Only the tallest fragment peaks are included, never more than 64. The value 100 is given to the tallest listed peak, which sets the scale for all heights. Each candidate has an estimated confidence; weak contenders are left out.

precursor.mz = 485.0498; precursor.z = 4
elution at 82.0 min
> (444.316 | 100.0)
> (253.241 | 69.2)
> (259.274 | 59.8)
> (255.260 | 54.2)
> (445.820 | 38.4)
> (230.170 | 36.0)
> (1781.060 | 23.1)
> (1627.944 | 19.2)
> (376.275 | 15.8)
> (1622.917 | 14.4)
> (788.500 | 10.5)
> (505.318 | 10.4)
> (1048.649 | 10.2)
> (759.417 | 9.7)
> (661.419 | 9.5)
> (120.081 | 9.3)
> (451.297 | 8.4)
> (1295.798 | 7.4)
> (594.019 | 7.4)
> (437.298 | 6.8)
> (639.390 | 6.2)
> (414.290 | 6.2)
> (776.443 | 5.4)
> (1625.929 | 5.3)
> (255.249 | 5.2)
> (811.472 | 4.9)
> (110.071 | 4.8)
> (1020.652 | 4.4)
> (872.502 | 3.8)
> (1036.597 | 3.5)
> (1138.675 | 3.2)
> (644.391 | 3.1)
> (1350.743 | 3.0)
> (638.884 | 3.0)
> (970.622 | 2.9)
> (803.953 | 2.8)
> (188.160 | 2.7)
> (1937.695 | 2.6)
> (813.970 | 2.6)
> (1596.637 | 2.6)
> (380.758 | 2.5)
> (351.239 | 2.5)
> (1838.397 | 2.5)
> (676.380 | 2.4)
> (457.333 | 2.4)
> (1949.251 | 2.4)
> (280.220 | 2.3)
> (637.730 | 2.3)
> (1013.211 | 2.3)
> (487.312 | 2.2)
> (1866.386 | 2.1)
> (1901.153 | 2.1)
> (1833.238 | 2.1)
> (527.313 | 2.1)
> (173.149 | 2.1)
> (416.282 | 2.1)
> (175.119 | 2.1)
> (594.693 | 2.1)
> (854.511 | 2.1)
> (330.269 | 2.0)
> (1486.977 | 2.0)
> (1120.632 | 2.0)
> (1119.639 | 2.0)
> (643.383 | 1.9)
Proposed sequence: (+229.16)-K(+229.16)NSLFIDREK(+229.16), 0.99
Modifications: a TMT 6/10/11-plex tag on the N-terminus, a TMT 6/10/11-plex tag on K1 and a TMT 6/10/11-plex tag on K10 | Formula: C79[13C]12H152N19[15N]3O23 | Calculated monoisotopic mass: 1936.1714 Da | Precursor mass error: -0.7 ppm | Share of listed intensity explained: 23% | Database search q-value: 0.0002 | Protein match: Tektin (MGAL_10B089700, A0A8B6FPY5) | Location: 422-431 | Measured neutral mass: 1936.170 Da | Order not fixed by the main ion series: none
Fragment annotation: 230.170 -> tag ion; 376.275 -> y1; 788.500 -> b3; 505.318 -> y2; 1048.649 -> b5; 759.417 -> y4-NH3; 661.419 -> y3; 120.081 -> F immonium; 451.297 -> b4++; 776.443 -> y4; 1020.652 -> a5; 872.502 -> y5-NH3; 1036.597 -> y6; 644.391 -> y3-NH3; 1350.743 -> y9; 638.884 -> b7++; 351.239 -> b2++; 487.312 -> y2-H2O

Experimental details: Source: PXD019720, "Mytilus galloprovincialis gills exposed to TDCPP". Taxonomy: Mytilus galloprovincialis. Gill proteins extracted in urea/thiourea/CHAPS, pooled (4 gills), acetone-precipitated, reduced, alkylated, trypsin-digested, TMT6plex-labelled, high-pH reversed-phase fractionated (8 fractions); nanoLC-MS/MS on an LTQ Orbitrap Elite. Recorded for this sample: run type: fraction series; material: gills; mixed conditions: control, solvent control (acetone) and TDCPP 10 µg/L at 7 and 28 days; extract: high pH reversed-phase peptide fraction; fraction: fraction 7. The protease here was trypsin. The mass spectrometer was LTQ Orbitrap Elite.